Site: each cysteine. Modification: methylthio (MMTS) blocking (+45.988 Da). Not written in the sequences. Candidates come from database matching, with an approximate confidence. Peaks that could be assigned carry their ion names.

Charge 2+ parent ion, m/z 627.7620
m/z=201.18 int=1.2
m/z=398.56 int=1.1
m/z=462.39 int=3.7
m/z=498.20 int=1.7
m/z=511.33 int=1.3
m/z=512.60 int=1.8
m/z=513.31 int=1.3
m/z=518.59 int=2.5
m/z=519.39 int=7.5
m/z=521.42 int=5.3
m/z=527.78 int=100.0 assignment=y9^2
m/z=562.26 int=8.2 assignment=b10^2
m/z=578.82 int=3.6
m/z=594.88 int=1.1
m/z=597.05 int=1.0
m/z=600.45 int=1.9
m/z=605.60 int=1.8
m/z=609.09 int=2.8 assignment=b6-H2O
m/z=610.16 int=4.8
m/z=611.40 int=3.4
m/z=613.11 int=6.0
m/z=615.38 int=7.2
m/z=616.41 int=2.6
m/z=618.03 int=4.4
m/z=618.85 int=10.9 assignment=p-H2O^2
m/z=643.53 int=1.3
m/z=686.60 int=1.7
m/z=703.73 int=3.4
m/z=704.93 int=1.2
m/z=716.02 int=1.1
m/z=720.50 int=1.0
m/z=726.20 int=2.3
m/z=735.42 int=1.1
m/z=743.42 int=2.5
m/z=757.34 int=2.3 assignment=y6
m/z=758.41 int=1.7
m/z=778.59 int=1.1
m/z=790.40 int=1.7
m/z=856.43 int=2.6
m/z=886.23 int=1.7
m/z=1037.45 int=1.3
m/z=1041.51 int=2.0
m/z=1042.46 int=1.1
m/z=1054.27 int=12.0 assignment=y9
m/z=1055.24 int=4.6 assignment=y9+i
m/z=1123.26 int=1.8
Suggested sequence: AEPAEEDHDEL (confident, 99%)
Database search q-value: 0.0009; Neutral mass: 1253.509 Da; Stretches of unproven order: A1-E2, P3-E5, E6-E10

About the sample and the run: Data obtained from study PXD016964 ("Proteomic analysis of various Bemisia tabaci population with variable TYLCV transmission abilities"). The sample derives from Bemisia tabaci. Sample conditions: material: whole adult insects; medium: cotton seedlings. Digestion protease: trypsin. MS instrument: LTQ Orbitrap Velos. MS2 resolution: low (0.5 m/z tolerance).